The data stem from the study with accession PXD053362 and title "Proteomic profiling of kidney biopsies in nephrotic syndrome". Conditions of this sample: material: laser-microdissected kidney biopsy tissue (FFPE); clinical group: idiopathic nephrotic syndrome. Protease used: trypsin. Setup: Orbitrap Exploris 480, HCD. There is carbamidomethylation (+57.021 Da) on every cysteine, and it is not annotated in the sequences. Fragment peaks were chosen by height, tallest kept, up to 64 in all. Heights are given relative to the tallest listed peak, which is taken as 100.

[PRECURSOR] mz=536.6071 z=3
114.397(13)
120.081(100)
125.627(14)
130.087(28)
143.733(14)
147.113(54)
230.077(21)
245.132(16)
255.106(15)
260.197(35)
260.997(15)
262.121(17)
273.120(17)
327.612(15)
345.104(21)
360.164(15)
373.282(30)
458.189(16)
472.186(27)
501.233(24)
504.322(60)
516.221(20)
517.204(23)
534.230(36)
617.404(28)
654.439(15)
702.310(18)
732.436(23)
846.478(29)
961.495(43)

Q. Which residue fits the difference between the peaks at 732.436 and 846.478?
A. The gap amounts to 114.042; the matching residue is asparagine (N) at residue mass 114.043.

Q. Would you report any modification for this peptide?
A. Modifications to report: none.

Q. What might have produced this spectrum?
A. FNGNTLDNDIMLIK
How sure: near certain, 99%
Other candidates: none

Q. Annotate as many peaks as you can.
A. 120.081 -> F immonium; 130.087 -> y1-NH3; 147.113 -> y1; 230.077 -> DN internal; 245.132 -> IM internal; 260.197 -> y2; 262.121 -> b2; 273.120 -> GNT internal; 345.104 -> DND internal; 373.282 -> y3; 458.189 -> LDND internal; 504.322 -> y4; 516.221 -> b5-H2O; 517.204 -> b5-NH3; 534.230 -> b5; 617.404 -> y5; 732.436 -> y6; 846.478 -> y7; 961.495 -> y8

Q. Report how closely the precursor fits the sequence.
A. The m/z calculates to 536.6081, so the error is -1.9 ppm.

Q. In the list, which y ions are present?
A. y1, y2, y3, y4, y5, y6, y7 and y8.

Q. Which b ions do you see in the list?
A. b2 and b5.